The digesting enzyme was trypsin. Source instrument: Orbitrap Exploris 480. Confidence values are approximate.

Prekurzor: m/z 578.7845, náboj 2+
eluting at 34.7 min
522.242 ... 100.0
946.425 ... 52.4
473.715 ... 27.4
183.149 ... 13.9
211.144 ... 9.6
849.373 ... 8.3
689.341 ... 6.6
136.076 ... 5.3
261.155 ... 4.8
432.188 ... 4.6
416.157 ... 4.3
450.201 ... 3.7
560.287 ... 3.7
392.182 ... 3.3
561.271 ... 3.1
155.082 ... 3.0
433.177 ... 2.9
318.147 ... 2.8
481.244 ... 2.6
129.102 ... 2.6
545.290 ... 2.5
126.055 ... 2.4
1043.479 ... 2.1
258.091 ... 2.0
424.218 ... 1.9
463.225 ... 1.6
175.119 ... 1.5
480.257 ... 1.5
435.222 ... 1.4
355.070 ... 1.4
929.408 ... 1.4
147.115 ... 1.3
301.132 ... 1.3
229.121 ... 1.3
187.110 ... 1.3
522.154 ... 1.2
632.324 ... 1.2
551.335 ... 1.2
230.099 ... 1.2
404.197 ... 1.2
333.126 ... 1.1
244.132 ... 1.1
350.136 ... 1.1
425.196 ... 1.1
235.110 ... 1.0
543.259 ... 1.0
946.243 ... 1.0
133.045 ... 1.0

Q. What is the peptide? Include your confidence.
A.
  IPPC(cam)GSPLC(cam)R (prob. 99%)

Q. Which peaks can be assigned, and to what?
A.
ion	m/z
y1	175.119
y4	545.290
y5	632.324
y6	689.341
y7	849.373
y7^2	425.196
y8	946.425
y8^2	473.715
y9	1043.479
y9^2	522.242
b2	211.144
y8-NH3	929.408
a2	183.149
int. PC(cam)-CO	230.099
int. PC(cam)	258.091
C(cam) immonium	133.045

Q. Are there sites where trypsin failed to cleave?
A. Missed sites: 0.